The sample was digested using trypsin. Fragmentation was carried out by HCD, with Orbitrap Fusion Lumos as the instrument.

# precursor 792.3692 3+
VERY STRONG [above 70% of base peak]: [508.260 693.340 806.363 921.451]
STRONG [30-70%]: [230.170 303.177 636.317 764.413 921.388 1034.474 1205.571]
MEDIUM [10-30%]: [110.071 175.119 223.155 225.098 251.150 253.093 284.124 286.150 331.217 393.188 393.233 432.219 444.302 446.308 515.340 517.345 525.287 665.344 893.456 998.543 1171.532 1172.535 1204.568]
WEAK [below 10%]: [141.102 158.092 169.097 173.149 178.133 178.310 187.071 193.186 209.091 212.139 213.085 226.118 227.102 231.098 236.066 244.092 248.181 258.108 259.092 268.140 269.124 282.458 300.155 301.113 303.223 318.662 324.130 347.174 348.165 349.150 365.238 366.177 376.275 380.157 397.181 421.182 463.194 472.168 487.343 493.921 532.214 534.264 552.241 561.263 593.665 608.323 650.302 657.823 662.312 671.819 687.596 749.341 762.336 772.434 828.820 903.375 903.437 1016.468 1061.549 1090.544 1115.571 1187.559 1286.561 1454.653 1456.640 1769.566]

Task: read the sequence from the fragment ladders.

The precursor is at m/z 792.3692, its charge is 3+, and its neutral mass is 2374.086 Da.

y ions in order from the C-terminus, measured from water plus a proton (19.018):
y1 175.119: +156.101 = R
y2 303.177: +128.058 = Q
y3 432.219: +129.042 = E
y4 561.263: +129.044 = E
y5 662.312: +101.049 = T
y6 749.341: +87.029 = S
y7 806.363: +57.022 = G
y8 921.388: +115.025 = D
y9 1034.474: +113.086 = L/I
y10 1171.532: +137.058 = H
y11 1286.561: +115.029 = D
y13 1454.653: +168.092 = a gap (could be A + P, in either order)
Remaining mass between the last y ion and MH+: 920.44 = a gap, left open

b series from the N-terminal end, starting value H+ (1.007):
b1 393.233: +392.226 = Y with the terminal +229.16
b2 508.260: +115.027 = D
b3 636.317: +128.057 = Q
b4 693.340: +57.023 = G
b6 921.451: +228.111 = a gap (could be D + L/I, or E + V, or M + P, in either order)
b 1204.568: +283.117 = a gap (could be P + W, in either order)

So far the sequence reads [TMT6plex]-YDQG{228.111}{168.092}DHLDGSTEEQR, with masses in place of the unread parts. Each L may be isoleucine.

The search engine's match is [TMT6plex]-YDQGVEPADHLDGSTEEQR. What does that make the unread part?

228.111 Da is VE, whose residues add up to 228.111.
168.092 Da is PA, whose residues add up to 168.090.
Peptide mass: 2374.088 Da (calculated).

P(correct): 0.99
Peaks accounted for:
175.119 y_1
303.177 y_2
432.219 y_3
561.263 y_4
662.312 y_5
749.341 y_6
806.363 y_7
921.388 y_8
1034.474 y_9
1171.532 y_10
1286.561 y_11
1454.653 y_13
393.233 b_1
508.260 b_2
636.317 b_3
693.340 b_4
921.451 b_6
1204.568 b_9
158.092 y_1-NH3
286.150 y_2-NH3
903.375 y_8-H2O
1016.468 y_9-H2O
903.437 b_6-H2O
365.238 a_1
608.323 a_3
665.344 a_4
893.456 a_6
141.102 int PA-CO
169.097 int PA
187.071 int AD
209.091 int EP-H2O
213.085 int TE-H2O
223.155 int HL-CO
225.098 int DH-CO
227.102 int EP
231.098 int TE
244.092 int DQ
251.150 int HL
253.093 int DH
258.108 int EQ
259.092 int EE
284.124 int PAD
301.113 int DQG
324.130 int ADH
366.177 int DHL
421.182 int PADH
534.264 int PADHL
110.071 imm. H
230.170 cleaved tag
1172.535 y_10 13C
1205.571 b_9 13C